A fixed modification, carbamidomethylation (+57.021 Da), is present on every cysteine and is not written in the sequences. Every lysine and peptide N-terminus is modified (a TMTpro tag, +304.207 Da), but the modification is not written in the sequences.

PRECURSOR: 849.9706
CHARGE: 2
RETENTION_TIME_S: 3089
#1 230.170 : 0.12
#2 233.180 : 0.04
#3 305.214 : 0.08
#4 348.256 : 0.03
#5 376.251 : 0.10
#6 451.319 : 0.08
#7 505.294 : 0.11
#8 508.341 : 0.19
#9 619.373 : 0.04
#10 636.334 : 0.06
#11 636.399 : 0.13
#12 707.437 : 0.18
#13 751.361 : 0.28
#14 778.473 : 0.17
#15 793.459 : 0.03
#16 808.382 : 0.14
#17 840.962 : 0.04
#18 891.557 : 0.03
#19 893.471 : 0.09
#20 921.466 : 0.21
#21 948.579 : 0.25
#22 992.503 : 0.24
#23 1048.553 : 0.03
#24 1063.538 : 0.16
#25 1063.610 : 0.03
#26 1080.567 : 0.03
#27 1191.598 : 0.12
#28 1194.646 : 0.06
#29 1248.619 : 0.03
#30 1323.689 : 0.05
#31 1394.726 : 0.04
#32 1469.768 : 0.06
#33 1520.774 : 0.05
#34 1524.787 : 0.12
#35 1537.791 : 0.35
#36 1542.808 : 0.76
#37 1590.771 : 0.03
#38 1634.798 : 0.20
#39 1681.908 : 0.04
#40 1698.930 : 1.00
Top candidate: AEMN[+0.9840]GLAAQGK
Estimated probability: 99%
Modified residues: deamidation on N4
Chemical formula: C60[13C]14H125N15[15N]4O23S
Calculated mass: 1697.9268 Da
Mass error: -0.1 ppm
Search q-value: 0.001
What each peak is: y1 (451.319), y2 (508.341), y3 (636.399), y4 (707.437), y5 (778.473), y6 (891.557), y7 (948.579), y8 (1063.610), y9 (1194.646), y10 (1323.689), b1 (376.251), b2 (505.294), b3 (636.334), b4 (751.361), b5 (808.382), b6 (921.466), b7 (992.503), b8 (1063.538), b9 (1191.598), b10 (1248.619), y3-NH3 (619.373), a1 (348.256), a6 (893.471), parent-H2O^2 (840.962), parent (1698.930), intact tag (305.214)

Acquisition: The analysed material came from Rattus norvegicus. The peptides come from proteins digested with trypsin. Data were collected on Q Exactive HF.